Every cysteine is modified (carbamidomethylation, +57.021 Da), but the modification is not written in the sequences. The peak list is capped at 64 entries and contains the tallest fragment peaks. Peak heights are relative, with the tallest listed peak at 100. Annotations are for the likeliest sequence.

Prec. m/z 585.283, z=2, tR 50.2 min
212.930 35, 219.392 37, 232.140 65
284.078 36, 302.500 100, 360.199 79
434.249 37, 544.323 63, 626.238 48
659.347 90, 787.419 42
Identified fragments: 232.140 (y2 +GR), 360.199 (y3 +Q), 544.323 (y5 +AL), 659.347 (y6 +D), 787.419 (y7 +Q), 626.238 (b6)
Match: [Gln->pyro-Glu]-QPSSQDALQGR, confident, 99%
Mods: cyclisation to pyroglutamate on the N-terminus; Molecular formula: C47H76N16O19; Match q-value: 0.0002; Protein match: Inactive tyrosine-protein kinase 7 (PTK7, Q13308); Precursor neutral mass: 1168.551 Da; Order not shown by the fragments: Q1-S4, A7-L8, G10-R11

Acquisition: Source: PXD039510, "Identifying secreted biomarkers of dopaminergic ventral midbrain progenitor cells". Sample organism: Homo sapiens. Peptides were generated by digestion with trypsin. Fragmentation was carried out by HCD.